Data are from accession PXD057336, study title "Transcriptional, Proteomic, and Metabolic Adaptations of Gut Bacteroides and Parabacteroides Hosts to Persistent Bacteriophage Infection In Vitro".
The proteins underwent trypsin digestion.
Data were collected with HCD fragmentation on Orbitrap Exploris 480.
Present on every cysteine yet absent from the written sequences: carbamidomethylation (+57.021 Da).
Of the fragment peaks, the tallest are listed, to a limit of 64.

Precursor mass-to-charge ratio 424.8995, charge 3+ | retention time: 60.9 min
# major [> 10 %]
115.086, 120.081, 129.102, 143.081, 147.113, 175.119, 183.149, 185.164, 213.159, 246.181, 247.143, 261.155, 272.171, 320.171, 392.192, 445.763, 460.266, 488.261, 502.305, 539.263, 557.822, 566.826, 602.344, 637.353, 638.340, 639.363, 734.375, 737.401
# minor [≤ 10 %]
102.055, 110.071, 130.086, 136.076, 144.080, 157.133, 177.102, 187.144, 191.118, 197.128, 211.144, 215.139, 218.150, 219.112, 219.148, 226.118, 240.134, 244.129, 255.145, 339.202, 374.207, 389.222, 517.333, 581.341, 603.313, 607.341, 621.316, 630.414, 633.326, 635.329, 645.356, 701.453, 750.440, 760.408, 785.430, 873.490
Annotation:
- F immonium, 120.081
- Y immonium, 136.076
- y1, 175.119
- y2-NH3, 255.145
- y2, 272.171
- b2, 320.171
- a4, 460.266
- b4, 488.261
- y5, 581.341
- b5, 635.329
- y7, 785.430
Peptide candidates:
  RYPAFGN[-17.0265]LVPR (confidence 70%)